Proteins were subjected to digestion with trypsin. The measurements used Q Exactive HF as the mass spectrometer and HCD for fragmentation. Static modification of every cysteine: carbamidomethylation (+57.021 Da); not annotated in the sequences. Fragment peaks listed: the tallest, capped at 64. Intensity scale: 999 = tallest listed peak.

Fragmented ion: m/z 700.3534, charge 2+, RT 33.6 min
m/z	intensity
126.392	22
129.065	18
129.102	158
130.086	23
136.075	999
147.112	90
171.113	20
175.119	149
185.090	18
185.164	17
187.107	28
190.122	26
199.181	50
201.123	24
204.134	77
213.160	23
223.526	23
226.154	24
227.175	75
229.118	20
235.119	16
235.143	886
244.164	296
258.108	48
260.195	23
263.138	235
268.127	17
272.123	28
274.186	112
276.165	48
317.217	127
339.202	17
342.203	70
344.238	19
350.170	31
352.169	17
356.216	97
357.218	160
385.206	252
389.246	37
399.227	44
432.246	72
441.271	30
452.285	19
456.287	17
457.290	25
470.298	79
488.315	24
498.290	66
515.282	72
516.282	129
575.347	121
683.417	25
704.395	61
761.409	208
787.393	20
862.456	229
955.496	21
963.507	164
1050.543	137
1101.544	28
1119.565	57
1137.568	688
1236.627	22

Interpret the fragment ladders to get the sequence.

The precursor m/z of 700.3534 at charge 2+ translates to a neutral mass of 1398.692 Da.

y series | from C-terminus | start H2O + H+ (19.018):
y1 175.119: +156.101 = R
y2 276.165: +101.046 = T
y3 389.246: +113.081 = L/I
y4 488.315: +99.069 = V
y5 575.347: +87.032 = S
y6 704.395: +129.048 = E
y7 761.409: +57.014 = G
y8 862.456: +101.047 = T
y9 963.507: +101.051 = T
y10 1050.543: +87.036 = S
y11 1137.568: +87.025 = S
y12 1236.627: +99.059 = V
MH+ - last y ion: 163.07 = Y

With a proton (1.007) as the starting point, the b ladder from the N-terminus reads:
b2 263.138: +262.131 = a gap consistent with V + Y
b3 350.170: +87.032 = S

The matched peptide is YVSSTTGESVITR, calculated mass 1398.699 Da. Note that the steps do not separate L from I.

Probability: 99%
Ions assigned: 136.075 imm(Y) | 235.143 a2+ | 1137.568 y11+ | 263.138 b2+ | 862.456 y8+ | 761.409 y7+ | 963.507 y9+ | 175.119 y1+ | 1050.543 y10+ | 575.347 y5+ | 704.395 y6+ | 1119.565 y11-H2O+ | 276.165 y2+ | 389.246 y3+ | 350.170 b3+ | 187.107 int. VS | 488.315 y4+ | 213.160 int. VI | 1236.627 y12+ | 185.164 int. VI-CO